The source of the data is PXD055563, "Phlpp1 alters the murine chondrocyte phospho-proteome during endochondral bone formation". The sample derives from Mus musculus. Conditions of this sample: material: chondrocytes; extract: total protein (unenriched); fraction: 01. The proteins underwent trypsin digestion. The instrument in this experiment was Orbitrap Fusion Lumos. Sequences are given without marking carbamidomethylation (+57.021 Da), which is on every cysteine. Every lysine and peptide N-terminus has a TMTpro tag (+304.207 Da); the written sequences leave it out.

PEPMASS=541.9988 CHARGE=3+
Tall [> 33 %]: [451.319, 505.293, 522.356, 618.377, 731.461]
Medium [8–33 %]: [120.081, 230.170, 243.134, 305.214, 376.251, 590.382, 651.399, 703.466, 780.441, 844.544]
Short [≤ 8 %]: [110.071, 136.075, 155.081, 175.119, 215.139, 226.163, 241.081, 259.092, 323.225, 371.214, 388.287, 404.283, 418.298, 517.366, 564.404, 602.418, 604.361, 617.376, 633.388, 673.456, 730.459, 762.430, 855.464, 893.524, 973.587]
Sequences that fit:
1. AELLLEEAK, probability 99%
Modified residues: only the fixed ones | Chemical formula: C61[13C]14H128N12[15N]4O22 | Theoretical neutral mass: 1622.9740 Da | Share of listed intensity explained: 83% | Backbone bonds with an ion: 8 of 8 | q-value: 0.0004 | Taxon: Mus musculus | Measured neutral mass: 1622.975 Da | Stretches of unproven order: none
Identified fragments:
| m/z | ion |
|---|---|
| 731.46 | b4 |
| 618.38 | b3 |
| 451.32 | y1 |
| 522.36 | y2 |
| 505.29 | b2 |
| 651.40 | y3 |
| 844.54 | b5 |
| 780.44 | y4 |
| 305.21 | tag ion |
| 590.38 | a3 |
| 376.25 | b1 |
| 243.13 | int(EL) |
| 703.47 | a4 |
| 762.43 | y4-18 |
| 633.39 | y3-18 |
| 215.14 | int(EL-28) |
| 241.08 | int(EE-18) |
| 259.09 | int(EE) |
| 973.59 | b6 |
| 893.52 | y5 |
| 226.16 | y1^2 |